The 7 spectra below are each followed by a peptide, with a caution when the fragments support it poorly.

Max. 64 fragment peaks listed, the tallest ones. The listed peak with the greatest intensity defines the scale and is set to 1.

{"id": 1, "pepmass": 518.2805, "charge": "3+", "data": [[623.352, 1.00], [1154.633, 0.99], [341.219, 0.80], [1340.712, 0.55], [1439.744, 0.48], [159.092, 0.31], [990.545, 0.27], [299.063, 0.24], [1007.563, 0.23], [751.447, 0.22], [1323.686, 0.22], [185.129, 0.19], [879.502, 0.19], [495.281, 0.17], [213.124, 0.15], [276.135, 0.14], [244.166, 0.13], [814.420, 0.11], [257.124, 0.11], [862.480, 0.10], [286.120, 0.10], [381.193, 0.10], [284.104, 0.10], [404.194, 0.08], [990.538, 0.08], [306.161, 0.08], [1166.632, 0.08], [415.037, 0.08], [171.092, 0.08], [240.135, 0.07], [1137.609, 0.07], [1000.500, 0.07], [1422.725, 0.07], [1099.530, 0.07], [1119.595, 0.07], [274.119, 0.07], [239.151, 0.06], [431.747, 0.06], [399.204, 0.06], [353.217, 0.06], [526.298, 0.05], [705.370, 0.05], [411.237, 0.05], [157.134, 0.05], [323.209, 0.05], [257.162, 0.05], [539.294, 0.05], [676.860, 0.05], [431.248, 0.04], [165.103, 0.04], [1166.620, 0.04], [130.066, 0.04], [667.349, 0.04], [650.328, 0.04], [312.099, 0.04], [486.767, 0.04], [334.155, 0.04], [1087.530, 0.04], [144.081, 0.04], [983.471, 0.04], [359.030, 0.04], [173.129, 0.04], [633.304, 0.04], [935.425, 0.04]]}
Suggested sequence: [+27.9949]-LAWFQQKPGQPPK (more likely than not)
Ions assigned: Imm-W (159.092); a(2) (185.129); b(2) (213.124); y(2) (244.166); internal QQ (257.124); internal QK (257.162); internal FQ (276.135); internal WF-28 (306.161); y(3)-18 (323.209); internal WF (334.155); y(3) (341.219); b(3)-18 (381.193); b(3) (399.204); internal FQQ (404.194); internal QKPG (411.237); y(8)-17(2+) (431.747); y(5) (526.298); y(6) (623.352); y(7) (751.447); y(8)-17 (862.480); y(8) (879.502); y(9)-17 (990.538); y(9) (1007.563); y(10)-17 (1137.609); y(10) (1154.633); y(11)-17 (1323.686); y(11) (1340.712)

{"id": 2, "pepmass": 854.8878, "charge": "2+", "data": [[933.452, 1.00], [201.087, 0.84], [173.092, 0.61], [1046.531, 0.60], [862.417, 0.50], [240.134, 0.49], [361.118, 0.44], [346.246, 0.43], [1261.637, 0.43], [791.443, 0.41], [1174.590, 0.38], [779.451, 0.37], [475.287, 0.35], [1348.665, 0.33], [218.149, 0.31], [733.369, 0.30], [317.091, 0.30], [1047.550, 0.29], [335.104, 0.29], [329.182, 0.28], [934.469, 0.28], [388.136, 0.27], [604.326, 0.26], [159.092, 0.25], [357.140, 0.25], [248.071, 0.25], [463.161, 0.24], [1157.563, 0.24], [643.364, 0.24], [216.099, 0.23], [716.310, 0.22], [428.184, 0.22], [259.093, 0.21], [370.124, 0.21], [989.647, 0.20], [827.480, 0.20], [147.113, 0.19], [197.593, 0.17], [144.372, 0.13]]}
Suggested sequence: AEC[+57.0215]SSQLAEEEEKAK (almost certain)
Calculated mass: 1707.7621 Da; Share of listed intensity explained: 72%; Backbone bonds with an ion: 13 of 14
Ions assigned: y(1) (147.113); a(2) (173.092); b(2) (201.087); internal SQ (216.099); y(2) (218.149); internal C[+57.0215]S (248.071); internal EE (259.093); internal C[+57.0215]SS-18 (317.091); internal SQL (329.182); internal C[+57.0215]SS (335.104); y(3) (346.246); b(3) (361.118); internal EEE-18 (370.124); internal EEE (388.136); internal C[+57.0215]SSQ (463.161); y(4) (475.287); y(5) (604.326); y(6) (733.369); y(7) (862.417); y(8) (933.452); y(9) (1046.531); y(10)-17 (1157.563); y(10) (1174.590); y(11) (1261.637); y(12) (1348.665)

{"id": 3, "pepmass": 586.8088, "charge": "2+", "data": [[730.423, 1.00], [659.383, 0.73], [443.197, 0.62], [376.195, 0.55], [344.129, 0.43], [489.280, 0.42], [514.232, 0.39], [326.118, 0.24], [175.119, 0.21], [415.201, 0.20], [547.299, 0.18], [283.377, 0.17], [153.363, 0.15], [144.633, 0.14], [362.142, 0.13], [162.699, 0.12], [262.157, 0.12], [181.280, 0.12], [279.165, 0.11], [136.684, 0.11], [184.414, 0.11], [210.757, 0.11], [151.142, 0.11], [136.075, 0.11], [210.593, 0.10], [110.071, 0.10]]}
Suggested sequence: C[+39.9949]TVVAAVLGSGR (more likely than not)
Ions assigned: y(1) (175.119); b(3)-18 (326.118); b(3) (344.129); y(4) (376.195); a(4) (415.201); b(4) (443.197); y(5) (489.280); b(5) (514.232); y(7) (659.383); y(8) (730.423)

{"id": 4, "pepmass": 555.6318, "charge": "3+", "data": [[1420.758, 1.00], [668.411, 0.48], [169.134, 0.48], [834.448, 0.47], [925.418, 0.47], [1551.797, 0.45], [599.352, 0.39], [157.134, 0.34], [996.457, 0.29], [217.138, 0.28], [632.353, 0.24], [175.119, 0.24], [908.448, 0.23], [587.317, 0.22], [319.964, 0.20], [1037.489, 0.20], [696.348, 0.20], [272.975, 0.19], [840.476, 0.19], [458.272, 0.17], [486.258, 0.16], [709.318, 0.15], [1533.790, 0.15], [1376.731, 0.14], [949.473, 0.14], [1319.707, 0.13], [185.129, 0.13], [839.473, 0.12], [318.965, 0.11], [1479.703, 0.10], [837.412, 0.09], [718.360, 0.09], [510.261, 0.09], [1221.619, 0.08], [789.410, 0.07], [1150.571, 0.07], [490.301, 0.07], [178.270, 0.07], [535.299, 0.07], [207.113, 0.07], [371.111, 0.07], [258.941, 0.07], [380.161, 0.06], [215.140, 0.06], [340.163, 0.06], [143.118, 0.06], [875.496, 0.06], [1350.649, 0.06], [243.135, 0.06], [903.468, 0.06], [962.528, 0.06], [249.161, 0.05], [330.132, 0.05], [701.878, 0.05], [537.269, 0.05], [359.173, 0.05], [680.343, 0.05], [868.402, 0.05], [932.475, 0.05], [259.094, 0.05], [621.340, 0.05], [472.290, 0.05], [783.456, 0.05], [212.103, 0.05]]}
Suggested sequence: LMTTLRN[+0.9840]TTPNFVR (almost certain)
Calculated mass: 1663.8716 Da; Share of listed intensity explained: 35%; Backbone bonds with an ion: 9 of 13
Ions assigned: y(1) (175.119); a(2) (217.138); internal PNF (359.173); internal TTLR (472.290); y(4) (535.299); y(5) (632.353); b(12)(2+) (696.348); y(12)-18(2+) (701.878); y(7) (834.448); y(8) (949.473); y(11) (1319.707); y(12) (1420.758); y(13)-18 (1533.790); y(13) (1551.797)

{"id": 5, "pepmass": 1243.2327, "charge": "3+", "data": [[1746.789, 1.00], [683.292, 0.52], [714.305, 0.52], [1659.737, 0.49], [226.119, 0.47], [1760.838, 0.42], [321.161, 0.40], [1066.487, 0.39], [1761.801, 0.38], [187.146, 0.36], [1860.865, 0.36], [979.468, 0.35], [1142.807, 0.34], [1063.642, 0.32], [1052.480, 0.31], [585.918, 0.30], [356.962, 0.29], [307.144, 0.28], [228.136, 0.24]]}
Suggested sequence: TPQNSADC[+57.0215]TYNLSSTLTLTSTQYNSHKEYTC[+71.0371]K (less likely)
Ions assigned: y(2) (321.161); b(7) (714.305); y(7) (979.468); y(8) (1066.487); y(13) (1659.737)

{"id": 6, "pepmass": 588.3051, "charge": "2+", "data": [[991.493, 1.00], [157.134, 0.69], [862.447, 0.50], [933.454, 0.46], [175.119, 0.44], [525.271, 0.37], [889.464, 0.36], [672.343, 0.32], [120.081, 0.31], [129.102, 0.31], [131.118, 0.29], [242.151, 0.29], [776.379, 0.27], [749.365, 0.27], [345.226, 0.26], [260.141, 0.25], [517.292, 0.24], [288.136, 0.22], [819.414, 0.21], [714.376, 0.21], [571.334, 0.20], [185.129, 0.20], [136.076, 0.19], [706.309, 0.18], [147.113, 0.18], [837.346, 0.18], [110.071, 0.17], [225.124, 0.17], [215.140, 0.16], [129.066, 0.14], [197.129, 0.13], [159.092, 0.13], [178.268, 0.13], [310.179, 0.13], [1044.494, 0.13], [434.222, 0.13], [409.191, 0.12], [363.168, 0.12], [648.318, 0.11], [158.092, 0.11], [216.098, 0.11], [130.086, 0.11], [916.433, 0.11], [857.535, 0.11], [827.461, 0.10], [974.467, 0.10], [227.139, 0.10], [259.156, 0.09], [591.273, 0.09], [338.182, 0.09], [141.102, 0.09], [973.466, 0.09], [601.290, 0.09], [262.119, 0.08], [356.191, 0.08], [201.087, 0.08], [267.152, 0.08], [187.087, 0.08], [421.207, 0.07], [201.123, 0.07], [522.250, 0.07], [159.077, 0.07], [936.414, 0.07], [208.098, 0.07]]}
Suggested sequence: LQNFFSQYK at M+1 (highly likely)
Calculated mass: 1173.5819 Da; Share of listed intensity explained: 31%; Backbone bonds with an ion: 6 of 8
Ions assigned: Imm-F (120.081); y(1)-18 (129.102); y(1)-17 (130.086); Imm-Y (136.076); y(1) (147.113); b(2)-17 (225.124); b(2) (242.151); y(2) (310.179); b(3)-18 (338.182); b(3) (356.191); internal FSQ (363.168); internal NFF (409.191); y(3)-17 (421.207); y(8)-18(2+) (522.250); y(4) (525.271); y(5) (672.343); y(6) (819.414); y(7)-17 (916.433); y(7) (933.454); y(8)-17 (1044.494)

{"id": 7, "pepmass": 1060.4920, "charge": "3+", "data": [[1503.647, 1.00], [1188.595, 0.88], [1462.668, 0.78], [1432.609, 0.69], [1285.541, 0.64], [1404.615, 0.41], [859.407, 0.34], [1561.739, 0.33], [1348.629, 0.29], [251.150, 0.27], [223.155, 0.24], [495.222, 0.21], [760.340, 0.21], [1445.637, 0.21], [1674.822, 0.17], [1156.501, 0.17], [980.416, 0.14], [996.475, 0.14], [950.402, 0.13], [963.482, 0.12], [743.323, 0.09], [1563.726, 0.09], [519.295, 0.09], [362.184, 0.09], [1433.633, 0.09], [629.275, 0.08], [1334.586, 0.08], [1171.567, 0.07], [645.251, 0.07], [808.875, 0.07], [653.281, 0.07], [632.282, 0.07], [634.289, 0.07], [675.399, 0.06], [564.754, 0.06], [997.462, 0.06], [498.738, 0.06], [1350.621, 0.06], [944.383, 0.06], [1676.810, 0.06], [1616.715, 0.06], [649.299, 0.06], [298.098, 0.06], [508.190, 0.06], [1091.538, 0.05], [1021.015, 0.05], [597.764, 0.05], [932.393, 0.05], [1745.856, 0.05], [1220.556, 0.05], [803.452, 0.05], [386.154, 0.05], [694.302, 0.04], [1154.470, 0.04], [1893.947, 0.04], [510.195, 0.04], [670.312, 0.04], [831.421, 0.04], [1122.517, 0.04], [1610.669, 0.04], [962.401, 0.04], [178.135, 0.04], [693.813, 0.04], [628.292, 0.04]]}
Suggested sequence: HLEDHQVHC[+57.0215]EFALVNC[+57.0215]PQC[+57.0215]QRPFQK at M+2 (almost certain)
Calculated mass: 3176.4491 Da; Share of listed intensity explained: 82%; Backbone bonds with an ion: 19 of 24; Source protein: TNF receptor-associated factor 6 (Traf6, P70196)
Ions assigned: a(2) (223.155); b(2) (251.150); internal HC[+57.0215] (298.098); b(3)-18 (362.184); b(4) (495.222); b(8)(2+) (498.738); internal C[+57.0215]EFA (508.190); internal EDHQ (510.195); y(4) (519.295); b(5) (632.282); internal PQC[+57.0215]QR (670.312); y(5) (675.399); b(6)-17 (743.323); b(6) (760.340); y(6) (803.452); b(13)(2+) (808.875); b(7) (859.407); y(7) (963.482); b(8) (996.475); y(8) (1091.538); b(9) (1156.501); y(9)-17 (1171.567); y(9) (1188.595); b(10) (1285.541); y(10) (1348.629); a(11) (1404.615); b(11) (1432.609); y(11)-17 (1445.637); y(11) (1462.668); b(12) (1503.647); y(12) (1561.739); b(13) (1616.715); y(13) (1674.822); y(14) (1745.856)

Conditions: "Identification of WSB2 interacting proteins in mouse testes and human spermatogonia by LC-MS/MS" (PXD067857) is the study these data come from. The study covers Homo sapiens and Mus musculus. Proteins were digested with trypsin. The mass spectrometer used for acquisition was Orbitrap Fusion Lumos. These are deconvoluted peaks, so an ion of higher charge, the precursor included, can appear at its 1+ m/z.